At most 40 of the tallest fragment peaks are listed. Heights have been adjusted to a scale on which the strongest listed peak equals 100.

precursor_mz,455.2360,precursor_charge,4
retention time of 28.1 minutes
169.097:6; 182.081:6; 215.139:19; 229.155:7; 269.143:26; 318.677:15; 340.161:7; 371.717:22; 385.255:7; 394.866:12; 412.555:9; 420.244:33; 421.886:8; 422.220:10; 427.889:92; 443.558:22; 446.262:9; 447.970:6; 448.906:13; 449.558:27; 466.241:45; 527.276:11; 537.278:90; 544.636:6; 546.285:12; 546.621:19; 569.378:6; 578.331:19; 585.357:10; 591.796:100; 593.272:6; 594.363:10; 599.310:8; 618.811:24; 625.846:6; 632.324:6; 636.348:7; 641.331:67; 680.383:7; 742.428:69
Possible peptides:
1. RGPREALSADEVAQRY | very likely, 90%
Calculated monoisotopic mass: 1816.9180 Da
Error: -1.7 ppm
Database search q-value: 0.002
From protein: RNA-editing substrate-binding complex 6 protein domain-containing protein (CHLRE_09g386200v5, A0A2K3DCD9)
Organism: Chlamydomonas reinhardtii
Precursor neutral mass: 1816.915 Da
Residues the ladder does not order: R1-D10, Q14-R15
Peak assignments:
182.081 y1+
466.241 y3+
537.278 y4+
269.143 y4++
636.348 y5+
318.677 y5++
527.276 b10++
591.796 b11++
394.866 b11+++
641.331 b12++
427.889 b12+++
546.285 b15+++
632.324 b12-H2O++
546.621 b15+++ 13C

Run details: In terms of species, the sample is from Chlamydomonas reinhardtii. Enzymatic digestion was performed using chymotrypsin. Instrument: Orbitrap Fusion Lumos; fragmentation: CID.